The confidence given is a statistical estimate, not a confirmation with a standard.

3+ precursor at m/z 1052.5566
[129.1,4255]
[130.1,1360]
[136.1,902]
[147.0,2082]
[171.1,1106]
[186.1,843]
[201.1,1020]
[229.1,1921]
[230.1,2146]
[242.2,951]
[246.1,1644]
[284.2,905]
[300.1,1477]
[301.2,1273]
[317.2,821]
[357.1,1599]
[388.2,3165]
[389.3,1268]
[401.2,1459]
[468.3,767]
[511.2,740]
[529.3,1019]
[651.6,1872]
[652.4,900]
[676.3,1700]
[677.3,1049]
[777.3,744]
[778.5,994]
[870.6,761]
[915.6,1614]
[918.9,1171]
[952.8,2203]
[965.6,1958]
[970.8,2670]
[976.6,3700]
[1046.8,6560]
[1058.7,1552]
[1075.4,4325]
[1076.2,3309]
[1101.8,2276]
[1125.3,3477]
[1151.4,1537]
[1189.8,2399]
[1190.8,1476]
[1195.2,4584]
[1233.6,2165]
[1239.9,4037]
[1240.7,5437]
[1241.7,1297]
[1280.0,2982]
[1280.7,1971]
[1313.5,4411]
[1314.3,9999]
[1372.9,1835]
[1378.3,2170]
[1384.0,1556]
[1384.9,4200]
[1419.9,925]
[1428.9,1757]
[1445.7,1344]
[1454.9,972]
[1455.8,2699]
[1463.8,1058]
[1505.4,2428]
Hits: {"VALQDAGLSVSDINDVILVGGQTRMPMVQ(deam)K": 0.40, "VALQDAGLSVSDINDVILVGGQ(deam)TRMPMVQK": 0.25}
Positional isomers that this scan does not fully resolve.
Interpreted peaks for the first candidate: 129.1: y1-H2O; 147.0: y1; 171.1: b2; 284.2: b3; 357.1: y3-H2O; 915.6: y26+++; 1046.8: parent-H2O+++; 1101.8: y20++; 1151.4: y21++; 1233.6: y11; 1280.0: y24++; 1372.9: y26++; 1445.7: y13; 1505.4: b29++

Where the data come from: Digestion of the proteins employed trypsin. Instrument: Orbitrap Fusion (fragmentation by HCD). Fragment m/z values are accurate only to about 0.5.